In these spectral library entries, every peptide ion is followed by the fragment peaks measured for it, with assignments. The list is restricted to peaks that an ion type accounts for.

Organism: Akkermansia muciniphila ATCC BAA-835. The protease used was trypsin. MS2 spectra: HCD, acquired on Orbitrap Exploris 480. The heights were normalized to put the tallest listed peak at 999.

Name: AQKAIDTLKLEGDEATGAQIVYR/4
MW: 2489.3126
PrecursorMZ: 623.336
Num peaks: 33
101.071 297 imm. Q
102.055 128 imm. E
129.066 104 internal-GA
159.077 101 internal-TG
175.119 235 y1
183.076 132 b2-NH3
200.103 273 b2
321.157 89 y2-NH3
338.182 378 y2
399.236 138 b4
437.250 783 y3
454.252 108 y8++
512.320 194 b5
550.335 999 y4
606.354 81 b11++
618.835 75 parent-H2O++++
619.077 71 parent-NH3++++
627.345 139 b6
661.367 203 y5-NH3
678.393 775 y5
692.377 421 b13++
728.399 94 b7
747.895 78 b14-H2O++
749.428 352 y6
756.898 572 b14++
789.417 131 y7-NH3
792.417 187 b15++
806.451 840 y7
841.477 174 b8
862.448 95 b17-H2O++
871.453 165 b17++
906.978 89 b18++
907.494 328 y8
Estimated probability: 99%

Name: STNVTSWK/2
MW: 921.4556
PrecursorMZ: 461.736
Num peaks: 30
129.102 152 y1-H2O
130.086 63 y1-NH3
147.113 175 y1
159.091 131 imm. W
161.092 493 a2
171.076 140 b2-H2O
186.124 134 internal-NV-CO
189.087 355 b2
201.123 26 internal-VT
214.118 96 internal-NV
216.097 68 internal-TN
274.118 29 internal-SW
285.119 81 b3-H2O
303.130 110 b3
316.165 31 y2-NH3
333.192 249 y2
374.205 37 a4
384.187 85 b4-H2O
402.199 66 b4
420.224 317 y3
452.730 120 parent-H2O++
503.259 47 y4-H2O
521.271 767 y4
602.324 28 y5-H2O
620.339 410 y5
716.371 32 y6-H2O
717.356 197 y6-NH3
734.382 999 y6
818.405 50 y7-NH3
835.430 61 y7
Estimated probability: 99%

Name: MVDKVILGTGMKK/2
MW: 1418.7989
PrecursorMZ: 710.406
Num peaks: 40
104.053 168 imm. M
129.102 724 y1-H2O
130.086 70 y1-NH3
147.113 161 y1
203.121 518 a2
216.098 53 internal-GTG
231.116 185 b2
244.129 406 internal-DK
257.197 26 y2-H2O
260.143 32 internal-MK
275.208 156 y2
343.197 122 internal-VDK
346.143 184 b3
406.249 38 y3
463.270 88 y4
474.237 232 b4
537.839 162 y10++
545.312 84 a5
555.292 150 b5-H2O
564.318 80 y5
573.306 543 b5
595.353 307 y11++
603.327 42 y6-H2O
621.339 534 y6
644.886 106 y12++
686.391 248 b6
701.401 181 parent-H2O++
734.423 542 y7
799.474 165 b7
829.499 58 y8-H2O
847.507 999 y8
928.567 47 y9-H2O
946.576 670 y9
1014.566 45 b10
1074.671 137 y10
1127.597 31 b11-H2O
1145.608 74 b11
1189.698 370 y11
1273.700 43 b12
1288.772 34 y12
Estimated probability: 99%

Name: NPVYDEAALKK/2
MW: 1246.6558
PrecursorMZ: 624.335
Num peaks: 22
129.102 255 y1-H2O
136.076 86 imm. Y
147.113 90 y1
184.108 110 a2
195.076 71 b2-NH3
212.102 256 b2
275.207 131 y2
293.162 62 b3-H2O
294.145 254 b3-NH3
311.171 420 b3
387.150 67 internal-DEAA
388.292 63 y3
475.217 57 internal-PVYD
518.785 117 y9++
530.361 71 y5
567.313 495 y10++
615.331 76 parent-H2O++
615.827 205 parent-NH3++
659.405 133 y6
774.436 327 y7
937.499 999 y8
1036.569 313 y9
Estimated probability: 99%

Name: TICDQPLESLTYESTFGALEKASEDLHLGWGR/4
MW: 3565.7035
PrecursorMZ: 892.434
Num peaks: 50
101.071 146 imm. Q
110.071 53 imm. H
120.081 65 imm. F
136.075 124 imm. Y
183.149 170 internal-PL-CO
187.144 999 a2
211.144 119 internal-PL
215.139 369 b2
219.043 66 internal-CD
244.093 46 internal-DQ
318.148 93 b3
340.187 179 internal-PLE
347.101 123 internal-CDQ
415.167 49 b4-H2O
427.217 89 internal-PLES
433.174 80 b4
475.241 144 y4
540.304 45 internal-PLESL
543.222 89 b5-H2O
561.231 123 b5
588.326 122 y5
684.850 60 y12++
725.385 92 y6
805.916 67 y14++
823.071 53 y22+++
823.405 90 y22+++ M+1
838.472 120 y7
861.444 46 y16-NH3++
869.948 170 y16++
943.487 112 y17++
953.494 61 y8
994.012 94 y18++
1002.837 266 y27+++
1003.171 615 y27+++ M+1
1037.526 258 y19++
1082.535 53 y9
1102.049 204 y20++
1169.573 106 y10
1183.579 297 y21++
1234.105 364 y22++
1240.600 113 y11
1290.645 119 y23++
1325.648 61 y24-NH3++
1334.167 225 y24++
1368.706 49 y12
1390.185 48 y25-NH3++
1398.689 160 y25++
1399.185 316 y25++ M+1
1503.746 77 y27++
1504.252 163 y27++ M+1
Estimated probability: 99%

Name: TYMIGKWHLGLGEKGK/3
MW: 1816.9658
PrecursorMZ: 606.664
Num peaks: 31
104.053 65 imm. M
110.071 89 imm. H
129.102 230 y1-H2O
136.075 87 imm. Y
147.113 43 y1
186.124 103 y2-H2O
204.134 96 y2
237.123 999 a2
265.118 418 b2
332.230 66 y3
396.158 126 b3
509.255 76 b8++
518.292 91 y5
562.814 49 y10++
572.978 37 y15+++
600.992 51 parent-NH3+++
601.328 73 parent-NH3+++ M+1
626.860 49 y11++
631.378 39 y6
646.370 37 y12-H2O++
655.372 383 y12++
688.398 280 y7
703.407 42 y13-NH3++
711.915 335 y13++
768.430 68 y14-H2O++
777.435 577 y14++
801.484 144 y8
858.965 54 y15++
938.540 132 y9
1106.602 32 y10-H2O
1124.624 100 y10
Estimated probability: 99%